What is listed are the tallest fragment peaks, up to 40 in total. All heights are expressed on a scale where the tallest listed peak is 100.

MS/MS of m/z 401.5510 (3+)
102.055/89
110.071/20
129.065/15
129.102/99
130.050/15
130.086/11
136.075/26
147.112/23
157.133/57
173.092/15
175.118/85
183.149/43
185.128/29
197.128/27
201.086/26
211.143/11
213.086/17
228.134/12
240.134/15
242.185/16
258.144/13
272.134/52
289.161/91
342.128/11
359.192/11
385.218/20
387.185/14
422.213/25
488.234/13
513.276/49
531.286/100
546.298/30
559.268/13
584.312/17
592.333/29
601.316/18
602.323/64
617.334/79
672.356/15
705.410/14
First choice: LKETEAEINR
How sure: confident, 99%
PTMs: none
Mass error: +0.8 ppm
Intensity explained: 48%
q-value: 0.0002
Protein match: Myosin-10-like (LOC116307794, A0A6P8J216)
Position in protein: 1326-1335
Neutral mass: 1201.631 Da
Residues whose order the peaks leave open: L1-K2, E3-E5, E7-I8
Matched peaks: y_1 175.118, y_2 289.161, y_4 531.286, y_5 602.323, b_2 242.185, b_5 601.316, b_6 672.356, y_2-17 272.134, y_3-17 385.218, y_4-18 513.276, y_5-18 584.312, KET internal 359.192, KETE internal 488.234, E immonium 102.055

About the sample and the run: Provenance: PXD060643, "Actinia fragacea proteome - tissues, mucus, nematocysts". Organism of origin: Actinia fragacea. Enzyme used for proteolysis: trypsin. Which instrument? Q Exactive HF.